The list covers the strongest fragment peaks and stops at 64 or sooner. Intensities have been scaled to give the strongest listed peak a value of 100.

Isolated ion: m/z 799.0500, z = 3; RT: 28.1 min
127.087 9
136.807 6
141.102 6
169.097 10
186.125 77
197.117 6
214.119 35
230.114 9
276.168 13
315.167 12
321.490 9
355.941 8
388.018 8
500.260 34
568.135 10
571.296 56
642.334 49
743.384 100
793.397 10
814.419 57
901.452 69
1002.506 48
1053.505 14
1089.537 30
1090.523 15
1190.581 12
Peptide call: N(+0.98)NPHGLREAQSTSTSATAASHTR
Confidence: 0.60
Not ruled out: NN(+0.98)PHGLREAQSTSTSATAASHTR [0.20]; NNPHGLREAQ(+0.98)STSTSATAASHTR [0.05]
The doubt is over which residue is modified.
Measured neutral mass: 2394.128 Da
Peak annotations, assuming the first:
m/z 230.11: internal AAS
m/z 276.17: y2
m/z 315.17: internal ATAA
m/z 500.26: y4
m/z 571.30: y5
m/z 642.33: y6
m/z 743.38: y7
m/z 814.42: y8
m/z 901.45: y9
m/z 1002.51: y10
m/z 1089.54: y11
m/z 1190.58: y12

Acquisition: The sample under study is from Homo sapiens. Fragmentation used: HCD.